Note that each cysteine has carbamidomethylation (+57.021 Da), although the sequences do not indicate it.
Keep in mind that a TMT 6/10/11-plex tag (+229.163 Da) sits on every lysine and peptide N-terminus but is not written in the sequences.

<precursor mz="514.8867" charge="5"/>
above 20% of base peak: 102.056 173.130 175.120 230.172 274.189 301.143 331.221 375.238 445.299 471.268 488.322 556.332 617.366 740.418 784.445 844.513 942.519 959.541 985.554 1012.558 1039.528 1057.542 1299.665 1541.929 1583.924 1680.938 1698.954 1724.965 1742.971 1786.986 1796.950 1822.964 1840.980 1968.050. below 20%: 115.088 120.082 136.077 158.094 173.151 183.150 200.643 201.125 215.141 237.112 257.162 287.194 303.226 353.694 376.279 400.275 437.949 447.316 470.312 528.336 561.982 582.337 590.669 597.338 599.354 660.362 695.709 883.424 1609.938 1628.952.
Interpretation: TPQIDPILLRPVDDLELTVR plus a calcium ion in place of two protons (+37.947 Da), site not determined [90%]
Source protein: DNA-directed RNA polymerase subunit alpha (rpoA, Q0K645) | Location: 244-263
Fragment matches: 102.056 (E immonium); 158.094 (y1-NH3); 175.120 (y1); 230.172 (whole tag); 257.162 (y2-NH3); 274.189 (y2); 303.226 (a1); 331.221 (b1); 375.238 (y3); 400.275 (a2); 470.312 (y4-H2O); 488.322 (y4); 528.336 (a3); 556.332 (b3); 599.354 (y5-H2O); 617.366 (y5); 784.445 (b5); 844.513 (b13++); 883.424 (y7); 1786.986 (y15); 1822.964 (b14-H2O); 1840.980 (b14)

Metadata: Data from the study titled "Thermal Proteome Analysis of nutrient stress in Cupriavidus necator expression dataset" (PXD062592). Sample species: Cupriavidus necator H16. Digested with trypsin. The peptides were measured on Q Exactive. These are deconvoluted peaks, so an ion of higher charge, the precursor included, can appear at its 1+ m/z.